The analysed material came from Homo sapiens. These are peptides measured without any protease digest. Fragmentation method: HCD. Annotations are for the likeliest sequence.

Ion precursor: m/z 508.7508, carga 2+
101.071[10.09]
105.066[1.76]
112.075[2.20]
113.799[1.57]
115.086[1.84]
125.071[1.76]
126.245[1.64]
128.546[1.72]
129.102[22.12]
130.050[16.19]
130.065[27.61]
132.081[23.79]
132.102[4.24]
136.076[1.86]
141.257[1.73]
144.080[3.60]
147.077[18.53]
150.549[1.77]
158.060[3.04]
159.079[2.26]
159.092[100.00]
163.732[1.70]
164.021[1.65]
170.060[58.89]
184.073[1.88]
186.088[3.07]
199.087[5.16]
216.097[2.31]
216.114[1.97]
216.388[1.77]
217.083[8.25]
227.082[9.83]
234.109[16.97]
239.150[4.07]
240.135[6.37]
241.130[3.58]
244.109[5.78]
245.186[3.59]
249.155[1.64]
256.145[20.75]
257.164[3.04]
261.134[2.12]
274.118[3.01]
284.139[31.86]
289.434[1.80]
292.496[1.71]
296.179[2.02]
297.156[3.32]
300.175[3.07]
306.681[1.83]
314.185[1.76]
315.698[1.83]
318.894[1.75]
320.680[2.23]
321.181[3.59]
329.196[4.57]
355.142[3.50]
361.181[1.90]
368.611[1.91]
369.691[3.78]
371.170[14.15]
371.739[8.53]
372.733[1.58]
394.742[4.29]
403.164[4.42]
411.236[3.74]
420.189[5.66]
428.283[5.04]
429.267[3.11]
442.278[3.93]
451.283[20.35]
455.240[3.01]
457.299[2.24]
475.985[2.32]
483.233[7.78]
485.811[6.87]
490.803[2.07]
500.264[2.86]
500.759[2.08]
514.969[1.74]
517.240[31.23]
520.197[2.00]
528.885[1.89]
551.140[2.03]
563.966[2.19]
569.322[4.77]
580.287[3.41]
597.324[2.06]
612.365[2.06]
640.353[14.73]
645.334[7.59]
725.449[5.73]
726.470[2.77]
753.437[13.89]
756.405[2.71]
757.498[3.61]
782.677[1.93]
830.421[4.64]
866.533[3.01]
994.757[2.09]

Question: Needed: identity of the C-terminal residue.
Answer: Glutamine (Q).

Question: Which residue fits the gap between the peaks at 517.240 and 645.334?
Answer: gap=128.094; residue=lysine (K); residue mass=128.095

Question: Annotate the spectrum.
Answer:
m/z 147.077: y1
m/z 234.109: y2
m/z 420.189: y3
m/z 517.240: y4
m/z 645.334: y5
m/z 830.421: y7
m/z 244.109: b2
m/z 500.264: b4
m/z 597.324: b5
m/z 130.050: y1-NH3
m/z 216.097: y2-H2O
m/z 217.083: y2-NH3
m/z 403.164: y3-NH3
m/z 355.142: b3-NH3
m/z 483.233: b4-NH3
m/z 580.287: b5-NH3
m/z 216.114: a2
m/z 569.322: a5
m/z 314.185: int(GQK)
m/z 371.170: int(PWS)
m/z 411.236: int(GQKP)
m/z 101.071: imm(Q)
m/z 159.092: imm(W)

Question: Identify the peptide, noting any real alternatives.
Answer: WGQKPWSQ [confident, 99%]

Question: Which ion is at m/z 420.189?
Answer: The peak at m/z 420.189 comes from y3, that is, the last 3 residues (WSQ), charge 1+.

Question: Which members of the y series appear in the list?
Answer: y1, y2, y3, y4, y5 and y7.

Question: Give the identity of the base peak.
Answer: m/z 159.092 is imm(W): the immonium ion of tryptophan.